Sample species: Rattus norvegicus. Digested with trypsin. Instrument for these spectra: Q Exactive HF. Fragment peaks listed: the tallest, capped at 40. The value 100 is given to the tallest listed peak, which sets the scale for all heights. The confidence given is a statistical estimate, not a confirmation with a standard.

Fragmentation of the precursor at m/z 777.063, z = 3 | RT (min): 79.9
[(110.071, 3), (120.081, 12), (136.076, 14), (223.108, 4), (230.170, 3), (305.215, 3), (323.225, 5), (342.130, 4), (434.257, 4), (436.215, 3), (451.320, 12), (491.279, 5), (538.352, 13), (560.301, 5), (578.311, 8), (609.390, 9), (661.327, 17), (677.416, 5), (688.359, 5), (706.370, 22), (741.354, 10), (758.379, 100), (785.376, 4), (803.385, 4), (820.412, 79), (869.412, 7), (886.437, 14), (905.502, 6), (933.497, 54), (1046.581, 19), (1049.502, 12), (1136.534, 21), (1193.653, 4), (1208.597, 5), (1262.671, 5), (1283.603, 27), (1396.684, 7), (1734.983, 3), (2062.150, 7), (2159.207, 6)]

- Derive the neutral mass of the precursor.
  The value is 2328.167 Da, the product of (m/z − 1.00728) and 3.

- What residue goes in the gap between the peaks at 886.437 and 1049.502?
  The gap amounts to 163.065; the matching residue is tyrosine (Y) at residue mass 163.063.

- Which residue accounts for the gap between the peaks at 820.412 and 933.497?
  Observed 113.085, residue mass 113.084, matched to leucine or isoleucine (L/I).

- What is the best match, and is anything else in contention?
  (+304.21)-EGSQNLLFSYQPPQSSSR, 0.99

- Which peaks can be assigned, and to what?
  120.081: F immonium, 136.076: Y immonium, 305.215: intact tag, 434.257: b1, 436.215: y4, 491.279: b2, 560.301: b3-H2O, 578.311: b3, 661.327: y6, 688.359: b4-H2O, 706.370: b4, 741.354: y7-NH3, 758.379: y7, 803.385: b5-NH3, 820.412: b5, 869.412: y8-NH3, 886.437: y8, 905.502: a6, 933.497: b6, 1046.581: b7, 1049.502: y9, 1136.534: y10, 1193.653: b8, 1262.671: b9-H2O, 1283.603: y11, 1396.684: y12

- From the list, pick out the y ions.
  y4, y6, y7, y8, y9, y10, y11 and y12.

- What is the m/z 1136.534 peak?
  mz=1136.534; ion=y10; description=the last 10 residues (SYQPPQSSSR), charge 1+

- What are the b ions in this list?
  b1, b2, b3, b4, b5, b6, b7 and b8.

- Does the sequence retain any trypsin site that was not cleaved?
  The peptide contains none.